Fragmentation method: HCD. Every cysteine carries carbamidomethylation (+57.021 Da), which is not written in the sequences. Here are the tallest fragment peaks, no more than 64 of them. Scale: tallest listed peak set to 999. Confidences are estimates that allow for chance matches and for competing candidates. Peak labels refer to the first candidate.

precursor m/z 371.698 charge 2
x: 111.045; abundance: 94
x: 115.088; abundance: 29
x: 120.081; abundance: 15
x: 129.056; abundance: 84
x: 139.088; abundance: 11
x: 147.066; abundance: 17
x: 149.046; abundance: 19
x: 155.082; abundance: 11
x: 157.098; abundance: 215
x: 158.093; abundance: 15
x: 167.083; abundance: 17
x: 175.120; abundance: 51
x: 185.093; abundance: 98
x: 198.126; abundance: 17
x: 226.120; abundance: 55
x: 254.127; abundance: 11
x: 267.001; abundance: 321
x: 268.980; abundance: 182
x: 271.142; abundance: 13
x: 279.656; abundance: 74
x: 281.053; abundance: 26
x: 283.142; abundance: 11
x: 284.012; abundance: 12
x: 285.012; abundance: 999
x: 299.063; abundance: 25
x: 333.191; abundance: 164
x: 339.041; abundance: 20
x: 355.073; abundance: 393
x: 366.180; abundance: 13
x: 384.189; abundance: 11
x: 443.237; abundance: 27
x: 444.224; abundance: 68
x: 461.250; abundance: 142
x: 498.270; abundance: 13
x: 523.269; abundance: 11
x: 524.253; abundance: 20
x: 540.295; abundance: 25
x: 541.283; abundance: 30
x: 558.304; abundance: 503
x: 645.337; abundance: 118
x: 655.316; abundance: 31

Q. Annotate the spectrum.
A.
175.12 → y1
333.19 → y3
461.25 → y4
558.30 → y5
279.66 → y5 2+
645.34 → y6
185.09 → b2
158.09 → y1-NH3
443.24 → y4-H2O
444.22 → y4-NH3
540.30 → y5-H2O
541.28 → y5-NH3
271.14 → y5-NH3 2+
167.08 → b2-H2O
157.10 → a2
283.14 → internal-PQG
384.19 → internal-PQGT

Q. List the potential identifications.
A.
1. PSPQGTR [99%]